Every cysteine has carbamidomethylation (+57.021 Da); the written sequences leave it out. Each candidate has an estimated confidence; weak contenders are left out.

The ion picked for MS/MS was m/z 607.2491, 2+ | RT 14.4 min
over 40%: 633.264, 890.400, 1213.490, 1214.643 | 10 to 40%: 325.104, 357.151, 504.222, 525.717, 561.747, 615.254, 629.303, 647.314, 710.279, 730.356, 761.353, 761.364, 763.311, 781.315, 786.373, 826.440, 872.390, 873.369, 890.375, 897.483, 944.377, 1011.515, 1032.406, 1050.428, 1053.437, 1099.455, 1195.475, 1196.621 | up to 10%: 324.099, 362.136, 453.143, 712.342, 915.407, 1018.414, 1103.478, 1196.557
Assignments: 324.099 [b_2+]; 357.151 [y_3+]; 453.143 [b_3+]; 504.222 [y_4+]; 525.717 [y_8++]; 615.254 [y_5-H2O+]; 633.264 [y_5+]; 710.279 [b_5+]; 761.353 [y_6+]; 872.390 [y_7-H2O+]; 873.369 [y_7-NH3+]; 890.400 [y_7+]; 944.377 [b_7+]; 1032.406 [y_8-H2O+]; 1050.428 [y_8+]; 1213.490 [precursor+]
Sequence: YCEKEFSHN
Reliability: near certain, 99%
PTMs: only the fixed ones; Calculated mass: 1212.4870 Da; Matched intensity: 50%; Backbone bonds with an ion: 7 of 8; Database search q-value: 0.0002; Cleavage: one end was not made by the enzyme

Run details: Organisms in this study: Saccharomyces cerevisiae and Escherichia coli str. K-12 substr. W3110. Sample conditions: extract: newly synthesised protein eluate (amino acid-blocked streptavidin beads). Cleavage enzyme: trypsin. Note that the instrument was Bruker Daltonics timsTOF series.